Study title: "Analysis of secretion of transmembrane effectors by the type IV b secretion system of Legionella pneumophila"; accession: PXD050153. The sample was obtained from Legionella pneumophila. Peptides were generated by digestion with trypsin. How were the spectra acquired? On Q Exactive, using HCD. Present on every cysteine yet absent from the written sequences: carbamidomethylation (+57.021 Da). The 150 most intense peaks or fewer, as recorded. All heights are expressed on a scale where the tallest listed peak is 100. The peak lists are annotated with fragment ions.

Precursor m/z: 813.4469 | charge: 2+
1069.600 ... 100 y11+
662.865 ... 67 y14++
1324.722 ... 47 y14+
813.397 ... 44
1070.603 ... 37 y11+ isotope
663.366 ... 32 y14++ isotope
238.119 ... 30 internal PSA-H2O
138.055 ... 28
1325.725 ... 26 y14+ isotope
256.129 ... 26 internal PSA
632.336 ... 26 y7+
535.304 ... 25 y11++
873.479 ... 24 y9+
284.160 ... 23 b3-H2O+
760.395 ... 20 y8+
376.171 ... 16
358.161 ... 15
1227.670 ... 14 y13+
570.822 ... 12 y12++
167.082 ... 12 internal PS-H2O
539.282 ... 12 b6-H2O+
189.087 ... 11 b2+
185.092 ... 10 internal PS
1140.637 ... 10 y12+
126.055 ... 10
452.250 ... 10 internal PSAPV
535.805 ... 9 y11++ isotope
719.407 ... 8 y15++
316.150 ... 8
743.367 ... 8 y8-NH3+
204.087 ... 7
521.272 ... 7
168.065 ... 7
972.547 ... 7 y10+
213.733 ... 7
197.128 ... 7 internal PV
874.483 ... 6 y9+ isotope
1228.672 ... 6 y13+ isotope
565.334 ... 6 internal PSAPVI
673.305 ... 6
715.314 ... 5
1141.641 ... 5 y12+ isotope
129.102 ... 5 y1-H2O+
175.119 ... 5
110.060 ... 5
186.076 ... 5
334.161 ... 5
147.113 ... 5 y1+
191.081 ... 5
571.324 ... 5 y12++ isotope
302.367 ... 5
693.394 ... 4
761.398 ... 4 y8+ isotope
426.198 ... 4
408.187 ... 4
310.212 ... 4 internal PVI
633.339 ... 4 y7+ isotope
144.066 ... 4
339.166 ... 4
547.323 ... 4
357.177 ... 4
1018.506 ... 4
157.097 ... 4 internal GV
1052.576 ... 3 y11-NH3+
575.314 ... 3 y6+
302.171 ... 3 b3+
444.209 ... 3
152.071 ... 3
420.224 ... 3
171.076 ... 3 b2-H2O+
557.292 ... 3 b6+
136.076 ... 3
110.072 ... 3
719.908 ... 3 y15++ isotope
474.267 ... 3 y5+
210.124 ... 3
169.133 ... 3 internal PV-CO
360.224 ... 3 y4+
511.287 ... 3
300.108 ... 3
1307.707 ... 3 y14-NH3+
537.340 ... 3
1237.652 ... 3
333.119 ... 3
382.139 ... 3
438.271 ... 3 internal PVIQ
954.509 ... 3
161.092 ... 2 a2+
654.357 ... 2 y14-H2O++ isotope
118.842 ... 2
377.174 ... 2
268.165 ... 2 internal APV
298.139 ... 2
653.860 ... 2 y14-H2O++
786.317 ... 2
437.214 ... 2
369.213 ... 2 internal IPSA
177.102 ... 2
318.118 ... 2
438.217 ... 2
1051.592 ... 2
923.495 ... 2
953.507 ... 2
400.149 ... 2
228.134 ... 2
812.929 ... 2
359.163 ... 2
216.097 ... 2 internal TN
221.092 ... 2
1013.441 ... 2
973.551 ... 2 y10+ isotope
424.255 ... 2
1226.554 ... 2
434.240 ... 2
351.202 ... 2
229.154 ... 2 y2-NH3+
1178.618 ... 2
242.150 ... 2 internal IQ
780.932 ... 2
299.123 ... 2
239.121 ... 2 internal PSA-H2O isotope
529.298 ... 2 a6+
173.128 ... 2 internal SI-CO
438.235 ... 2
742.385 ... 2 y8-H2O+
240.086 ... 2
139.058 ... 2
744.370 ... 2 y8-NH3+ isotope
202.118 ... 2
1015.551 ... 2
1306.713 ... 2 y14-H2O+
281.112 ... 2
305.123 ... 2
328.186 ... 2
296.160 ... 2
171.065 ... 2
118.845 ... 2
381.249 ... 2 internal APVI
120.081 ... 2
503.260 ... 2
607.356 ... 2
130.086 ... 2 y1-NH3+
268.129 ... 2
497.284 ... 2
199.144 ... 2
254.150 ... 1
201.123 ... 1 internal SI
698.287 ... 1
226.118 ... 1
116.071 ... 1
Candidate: TSIPSAPVIQGTNGGVK - very high, 99%
PTMs: none; Molecular formula: C70H120N20O24; Mass error: +0.5 ppm; Intensity explained: 68%; Cleavages seen: 13 of 16; Neutral mass: 1624.879 Da; Order not shown by the fragments: T1-S2, G14-V16